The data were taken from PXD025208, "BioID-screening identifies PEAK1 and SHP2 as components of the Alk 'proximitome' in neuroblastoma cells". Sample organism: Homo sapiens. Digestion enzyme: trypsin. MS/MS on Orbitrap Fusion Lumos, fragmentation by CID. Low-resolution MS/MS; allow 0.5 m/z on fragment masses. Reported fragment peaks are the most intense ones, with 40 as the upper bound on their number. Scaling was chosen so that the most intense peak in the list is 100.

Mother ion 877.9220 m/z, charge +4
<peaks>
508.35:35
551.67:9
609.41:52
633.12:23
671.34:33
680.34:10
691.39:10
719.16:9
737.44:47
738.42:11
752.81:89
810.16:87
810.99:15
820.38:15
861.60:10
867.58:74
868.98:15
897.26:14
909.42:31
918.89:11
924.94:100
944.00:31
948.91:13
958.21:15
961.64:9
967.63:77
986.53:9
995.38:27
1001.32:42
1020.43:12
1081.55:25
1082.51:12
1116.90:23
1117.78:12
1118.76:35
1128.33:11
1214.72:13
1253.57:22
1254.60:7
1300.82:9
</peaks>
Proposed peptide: (+304.21)-SALEDK(+304.21)ERDEDDEDGDGDGDGATGK(+304.21)
Certainty: confident
Other possibilities: none close
Elemental formula: C123[13C]21H229N33[15N]6O61
Calculated mass: 3507.6543 Da
Explained intensity: 80%
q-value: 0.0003
Source protein: Methionine aminopeptidase 2 (METAP2, P50579)
Position in protein: 74-98
Taxon: Homo sapiens
Observed mass: 3507.659 Da
Order not shown by the fragments: S1-D5, K6-E7, D9-D11, E13-D14, G15-D16, G17-D18, G19-D20
Explained peaks: 508.35 is y2; 609.41 is y3; 671.34 is b12+++; 680.34 is y4; 691.39 is b7++; 737.44 is y5; 738.42 is y5 iso1; 752.81 is b14+++; 810.16 is b16+++; 820.38 is b5; 867.58 is b18+++; 897.26 is y20+++; 909.42 is y7; 924.94 is b20+++; 944.00 is b21+++; 948.91 is b11++; 967.63 is b22+++; 986.53 is y17++; 1001.32 is b23+++; 1020.43 is b24+++; 1081.55 is y9; 1082.51 is y9 iso1; 1214.72 is b16++; 1253.57 is y11; 1254.60 is y11 iso1; 1300.82 is b18++